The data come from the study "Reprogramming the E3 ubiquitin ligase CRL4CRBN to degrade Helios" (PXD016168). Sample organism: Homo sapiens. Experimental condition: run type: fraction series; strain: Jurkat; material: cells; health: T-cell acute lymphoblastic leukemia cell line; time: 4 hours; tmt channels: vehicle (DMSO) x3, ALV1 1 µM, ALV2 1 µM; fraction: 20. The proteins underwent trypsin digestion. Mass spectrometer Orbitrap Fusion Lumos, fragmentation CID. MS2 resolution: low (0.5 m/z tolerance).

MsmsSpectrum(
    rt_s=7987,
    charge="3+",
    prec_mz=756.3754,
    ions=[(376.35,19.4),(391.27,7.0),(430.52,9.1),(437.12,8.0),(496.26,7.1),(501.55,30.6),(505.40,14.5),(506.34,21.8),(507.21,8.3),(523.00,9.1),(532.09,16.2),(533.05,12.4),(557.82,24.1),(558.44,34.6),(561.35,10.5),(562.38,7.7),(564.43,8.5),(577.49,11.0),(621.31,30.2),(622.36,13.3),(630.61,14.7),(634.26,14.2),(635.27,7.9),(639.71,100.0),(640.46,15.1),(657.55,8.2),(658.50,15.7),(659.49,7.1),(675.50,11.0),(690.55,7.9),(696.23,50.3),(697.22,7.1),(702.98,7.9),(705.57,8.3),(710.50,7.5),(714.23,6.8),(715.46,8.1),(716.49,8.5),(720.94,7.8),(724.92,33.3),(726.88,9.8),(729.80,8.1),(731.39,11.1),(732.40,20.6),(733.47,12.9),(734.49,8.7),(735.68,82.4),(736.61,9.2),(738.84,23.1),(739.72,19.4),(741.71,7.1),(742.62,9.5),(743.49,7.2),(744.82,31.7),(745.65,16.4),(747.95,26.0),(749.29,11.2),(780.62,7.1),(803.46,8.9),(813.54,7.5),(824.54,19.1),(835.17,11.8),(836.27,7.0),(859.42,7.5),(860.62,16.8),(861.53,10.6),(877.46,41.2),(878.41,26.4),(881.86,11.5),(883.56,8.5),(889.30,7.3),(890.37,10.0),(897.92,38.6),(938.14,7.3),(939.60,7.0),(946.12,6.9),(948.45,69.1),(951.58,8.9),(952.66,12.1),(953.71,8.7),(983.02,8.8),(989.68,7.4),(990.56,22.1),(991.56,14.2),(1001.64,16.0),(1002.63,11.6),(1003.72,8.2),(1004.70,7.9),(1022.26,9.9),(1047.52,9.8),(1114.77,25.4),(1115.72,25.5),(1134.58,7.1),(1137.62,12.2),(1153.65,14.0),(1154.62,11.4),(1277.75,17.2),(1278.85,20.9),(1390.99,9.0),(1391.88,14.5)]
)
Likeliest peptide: (+229.16)-TLWNQELYIQQDN(+0.98)SER
Certainty: medium, 80%
Lower-ranked matches: (+229.16)-TLWNQELYIQQ(+0.98)DNSER [very low, 10%]
What each peak is (top candidate): [(391.27, "y3"), (501.55, "b6++"), (506.34, "y4"), (507.21, "y4 iso1"), (577.49, "y9++"), (621.31, "y5"), (622.36, "y5 iso1"), (630.61, "b8-H2O++ or b3"), (639.71, "b8++"), (696.23, "b9++"), (716.49, "a4"), (731.39, "y6-H2O"), (732.40, "y6-NH3"), (749.29, "y6"), (859.42, "y7-H2O"), (877.46, "y7"), (878.41, "y7 iso1"), (990.56, "y8"), (991.56, "y8 iso1"), (1001.64, "b6"), (1002.63, "b6 iso1"), (1114.77, "b7"), (1153.65, "y9"), (1154.62, "y9 iso1"), (1277.75, "b8")]